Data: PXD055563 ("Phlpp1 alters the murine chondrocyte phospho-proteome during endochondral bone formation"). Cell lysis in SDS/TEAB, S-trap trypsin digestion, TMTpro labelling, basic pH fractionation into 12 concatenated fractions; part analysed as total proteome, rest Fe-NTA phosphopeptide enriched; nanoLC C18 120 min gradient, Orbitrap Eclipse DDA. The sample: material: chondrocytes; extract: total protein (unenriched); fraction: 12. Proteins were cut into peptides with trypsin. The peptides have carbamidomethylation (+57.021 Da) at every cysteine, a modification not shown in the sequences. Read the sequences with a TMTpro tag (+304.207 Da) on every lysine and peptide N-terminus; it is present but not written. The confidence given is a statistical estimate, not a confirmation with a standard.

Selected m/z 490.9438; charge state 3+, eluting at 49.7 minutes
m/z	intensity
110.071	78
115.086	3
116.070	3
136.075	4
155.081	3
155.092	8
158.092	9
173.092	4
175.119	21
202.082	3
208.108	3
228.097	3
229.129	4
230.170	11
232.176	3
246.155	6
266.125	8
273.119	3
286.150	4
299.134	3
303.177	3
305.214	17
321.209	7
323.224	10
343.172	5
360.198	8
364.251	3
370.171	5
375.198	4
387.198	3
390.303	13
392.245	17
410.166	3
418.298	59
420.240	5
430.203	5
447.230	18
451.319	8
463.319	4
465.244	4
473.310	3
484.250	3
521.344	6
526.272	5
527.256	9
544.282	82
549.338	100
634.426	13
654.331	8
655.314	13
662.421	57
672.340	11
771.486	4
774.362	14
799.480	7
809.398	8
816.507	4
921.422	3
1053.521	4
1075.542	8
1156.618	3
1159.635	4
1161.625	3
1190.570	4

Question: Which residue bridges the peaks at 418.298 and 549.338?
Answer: Spacing 131.040 -> methionine (M), residue mass 131.040.

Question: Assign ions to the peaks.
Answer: 175.119 (y_1 +R) | 246.155 (y_2 +A) | 303.177 (y_3 +G) | 360.198 (y_4 +G) | 447.230 (y_5 +S) | 544.282 (y_6 +P) | 672.340 (y_7 +Q) | 809.398 (y_8 +H) | 1053.521 (y_10 +MI) | 418.298 (b_1 +I) | 549.338 (b_2 +M) | 662.421 (b_3 +I) | 799.480 (b_4 +H) | 158.092 (y_1-NH3) | 229.129 (y_2-NH3) | 286.150 (y_3-NH3) | 343.172 (y_4-NH3) | 430.203 (y_5-NH3) | 526.272 (y_6-H2O) | 654.331 (y_7-H2O) | 655.314 (y_7-NH3) | 390.303 (a_1) | 521.344 (a_2) | 634.426 (a_3) | 771.486 (a_4) | 202.082 (internal-SGG) | 266.125 (internal-HQ) | 273.119 (internal-SGGA) | 299.134 (internal-PSGG) | 370.171 (internal-QPSG) | 110.071 (imm(H)) | 305.214 (intact tag)

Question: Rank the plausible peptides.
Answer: IMIHQPSGGAR, 99%

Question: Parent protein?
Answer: ATP-dependent Clp protease proteolytic subunit, mitochondrial (Clpp, O88696), residues 171 to 181.

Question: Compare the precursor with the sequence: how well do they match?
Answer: Theory gives m/z 490.9439; the error is then -0.1 ppm.

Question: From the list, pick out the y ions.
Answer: y1, y2, y3, y4, y5, y6, y7, y8 and y10.

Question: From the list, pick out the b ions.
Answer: b1, b2, b3 and b4.